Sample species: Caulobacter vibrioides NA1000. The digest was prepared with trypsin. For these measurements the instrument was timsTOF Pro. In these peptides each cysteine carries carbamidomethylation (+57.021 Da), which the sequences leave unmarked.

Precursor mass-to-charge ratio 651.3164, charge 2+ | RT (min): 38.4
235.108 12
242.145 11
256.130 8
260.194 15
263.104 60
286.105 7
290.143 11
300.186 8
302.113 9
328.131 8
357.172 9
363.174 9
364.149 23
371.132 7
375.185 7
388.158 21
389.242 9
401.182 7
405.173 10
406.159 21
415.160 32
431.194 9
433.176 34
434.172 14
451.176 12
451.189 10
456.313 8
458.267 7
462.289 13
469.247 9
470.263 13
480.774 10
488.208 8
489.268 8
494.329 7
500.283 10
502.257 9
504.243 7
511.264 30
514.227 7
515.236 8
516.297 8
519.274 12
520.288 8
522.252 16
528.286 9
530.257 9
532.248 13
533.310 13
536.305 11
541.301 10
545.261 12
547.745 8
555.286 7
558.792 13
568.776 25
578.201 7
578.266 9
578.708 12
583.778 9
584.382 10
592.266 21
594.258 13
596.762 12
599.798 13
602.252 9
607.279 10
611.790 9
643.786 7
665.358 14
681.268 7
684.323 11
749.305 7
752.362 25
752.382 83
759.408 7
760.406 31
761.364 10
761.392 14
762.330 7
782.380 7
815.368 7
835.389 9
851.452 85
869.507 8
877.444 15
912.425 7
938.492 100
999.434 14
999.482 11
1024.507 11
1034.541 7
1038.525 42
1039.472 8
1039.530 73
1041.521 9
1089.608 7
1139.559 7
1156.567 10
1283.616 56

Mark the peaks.
235.108 -> a2; 260.194 -> y2; 263.104 -> b2; 364.149 -> b3; 375.185 -> internal TSVS; 389.242 -> y3; 406.159 -> internal EFE; 433.176 -> b4-H2O; 451.176 -> b4; 511.264 -> y9-H2O^2; 519.274 -> y4-NH3; 532.248 -> b5-H2O; 536.305 -> y4; 568.776 -> y10-H2O^2; 665.358 -> y5; 752.382 -> y6; 851.452 -> y7; 938.492 -> y8; 1039.530 -> y9

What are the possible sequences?
1. FDTSVSEFELK (firm)